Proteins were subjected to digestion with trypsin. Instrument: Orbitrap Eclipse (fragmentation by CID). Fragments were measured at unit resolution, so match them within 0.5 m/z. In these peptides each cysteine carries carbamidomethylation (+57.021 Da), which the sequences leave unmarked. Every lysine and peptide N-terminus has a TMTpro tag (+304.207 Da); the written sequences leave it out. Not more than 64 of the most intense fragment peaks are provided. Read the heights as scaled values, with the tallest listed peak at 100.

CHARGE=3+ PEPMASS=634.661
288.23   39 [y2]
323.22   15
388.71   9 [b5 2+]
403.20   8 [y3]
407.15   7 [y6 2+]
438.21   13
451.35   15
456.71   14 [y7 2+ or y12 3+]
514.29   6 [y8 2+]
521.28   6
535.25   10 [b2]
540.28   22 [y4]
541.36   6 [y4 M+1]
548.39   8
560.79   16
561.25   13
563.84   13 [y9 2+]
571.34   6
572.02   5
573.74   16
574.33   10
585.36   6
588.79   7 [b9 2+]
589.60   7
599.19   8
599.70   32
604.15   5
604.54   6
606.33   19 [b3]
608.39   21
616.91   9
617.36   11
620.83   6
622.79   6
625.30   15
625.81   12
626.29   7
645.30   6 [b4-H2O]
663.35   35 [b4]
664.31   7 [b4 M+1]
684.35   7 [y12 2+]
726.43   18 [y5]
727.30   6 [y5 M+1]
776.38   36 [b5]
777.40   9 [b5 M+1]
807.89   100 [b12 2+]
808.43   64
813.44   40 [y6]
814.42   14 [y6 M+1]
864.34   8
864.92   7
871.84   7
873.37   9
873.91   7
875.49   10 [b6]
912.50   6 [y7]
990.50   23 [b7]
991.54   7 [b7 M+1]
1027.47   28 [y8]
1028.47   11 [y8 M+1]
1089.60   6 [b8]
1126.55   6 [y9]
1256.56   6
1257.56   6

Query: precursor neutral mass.
Applying (m/z − 1.00728) × 3 yields 1900.961 Da.

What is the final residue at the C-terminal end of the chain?
R = arginine.

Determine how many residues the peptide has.
14 residues long.

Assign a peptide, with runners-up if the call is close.
DDAGLVDVSWHDLR [99%]

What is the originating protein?
Coproporphyrinogen III oxidase (KY5_6205, A0A291QIE4), residues 379 to 392.

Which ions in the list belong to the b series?
b2, b3, b4, b5, b6, b7, b8, b9 and b12.

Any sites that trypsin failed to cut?
No.

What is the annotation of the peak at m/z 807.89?
The ion b12 2+ accounts for m/z 807.89: the first 12 residues (DDAGLVDVSWHD), charge 2+.